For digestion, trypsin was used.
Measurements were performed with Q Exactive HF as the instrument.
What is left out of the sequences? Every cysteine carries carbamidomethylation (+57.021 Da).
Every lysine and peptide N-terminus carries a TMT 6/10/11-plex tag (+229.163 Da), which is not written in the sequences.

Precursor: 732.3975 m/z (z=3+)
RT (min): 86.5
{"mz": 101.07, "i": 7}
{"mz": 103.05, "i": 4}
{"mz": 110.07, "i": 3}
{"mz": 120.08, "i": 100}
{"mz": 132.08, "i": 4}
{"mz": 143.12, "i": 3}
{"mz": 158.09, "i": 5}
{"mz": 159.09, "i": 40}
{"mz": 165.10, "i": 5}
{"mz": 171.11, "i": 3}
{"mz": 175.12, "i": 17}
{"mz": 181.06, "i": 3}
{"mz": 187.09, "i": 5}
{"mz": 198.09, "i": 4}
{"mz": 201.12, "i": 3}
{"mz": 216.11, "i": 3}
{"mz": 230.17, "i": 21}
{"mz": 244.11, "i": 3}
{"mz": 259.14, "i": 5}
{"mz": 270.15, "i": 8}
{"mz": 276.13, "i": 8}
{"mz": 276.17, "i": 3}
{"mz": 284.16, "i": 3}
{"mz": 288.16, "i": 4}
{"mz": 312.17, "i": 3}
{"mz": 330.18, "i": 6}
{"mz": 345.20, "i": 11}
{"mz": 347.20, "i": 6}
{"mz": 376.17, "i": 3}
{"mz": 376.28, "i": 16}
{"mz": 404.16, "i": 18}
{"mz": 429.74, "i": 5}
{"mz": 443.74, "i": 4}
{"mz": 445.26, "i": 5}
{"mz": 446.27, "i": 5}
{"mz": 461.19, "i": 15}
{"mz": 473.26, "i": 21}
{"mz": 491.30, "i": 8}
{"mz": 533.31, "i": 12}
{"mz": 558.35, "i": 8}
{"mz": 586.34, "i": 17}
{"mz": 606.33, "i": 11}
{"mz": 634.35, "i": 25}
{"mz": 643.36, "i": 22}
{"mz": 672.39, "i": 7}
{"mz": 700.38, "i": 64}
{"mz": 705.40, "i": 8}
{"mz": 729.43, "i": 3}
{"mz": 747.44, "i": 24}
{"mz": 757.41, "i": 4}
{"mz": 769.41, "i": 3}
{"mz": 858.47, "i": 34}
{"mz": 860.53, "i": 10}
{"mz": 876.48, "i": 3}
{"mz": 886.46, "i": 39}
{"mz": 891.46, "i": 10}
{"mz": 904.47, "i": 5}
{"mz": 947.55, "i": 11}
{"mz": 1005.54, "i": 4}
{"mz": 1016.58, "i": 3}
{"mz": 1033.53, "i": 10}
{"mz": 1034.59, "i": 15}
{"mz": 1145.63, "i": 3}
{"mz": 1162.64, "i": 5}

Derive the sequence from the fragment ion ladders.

The uncharged mass of the precursor at m/z 732.3975 (3+) is 2194.171 Da.

The y-ion series, read from the C-terminus, with a start of 19.018 (water plus a proton):
y1 175.12: +156.10 = R
y2 276.17: +101.05 = T
y3 347.20: +71.03 = A
y4 446.27: +99.07 = V
y5 533.31: +87.04 = S
y6 634.35: +101.04 = T
y7 747.44: +113.09 = L/I
y8 860.53: +113.09 = L/I
y9 947.55: +87.02 = S
y10 1034.59: +87.04 = S
y11 1162.64: +128.05 = Q
Subtracting the last y ion from MH+: 1032.54 = residues left unassigned

Here is the b series, read from the N-terminus and starting from a proton (1.007):
b1 345.20: +344.19 = D with the terminal +229.16
b2 473.26: +128.06 = Q
b3 586.34: +113.08 = L/I
b4 643.36: +57.02 = G
b5 700.38: +57.02 = G
b6 886.46: +186.08 = W
b7 1033.53: +147.07 = F

Match: DQLGGWFQSSLLTSVATR, calculated mass 2194.159 Da. Note that the steps do not separate L from I.

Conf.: confident
Assigned peaks: 101.07: immonium Q | 120.08: immonium F | 143.12: internal LG-28 | 158.09: y1-17 | 159.09: immonium W | 165.10: y3-18^2 | 171.11: internal LG | 175.12: y1 | 201.12: internal SL | 216.11: internal GW-28 | 230.17: intact tag | 244.11: internal GW | 259.14: y2-17 | 270.15: internal SSL-18 | 276.13: internal FQ | 276.17: y2 | 288.16: internal SSL | 330.18: y3-17 | 345.20: b1 | 347.20: y3 | 445.26: a2 | 446.27: y4 | 473.26: b2 | 533.31: y5 | 558.35: a3 | 586.34: b3 | 634.35: y6 | 643.36: b4 | 672.39: a5 | 700.38: b5 | 729.43: y7-18 | 747.44: y7 | 858.47: a6 | 860.53: y8 | 886.46: b6 | 947.55: y9 | 1005.54: a7 | 1016.58: y10-18 | 1033.53: b7 | 1034.59: y10 | 1145.63: y11-17 | 1162.64: y11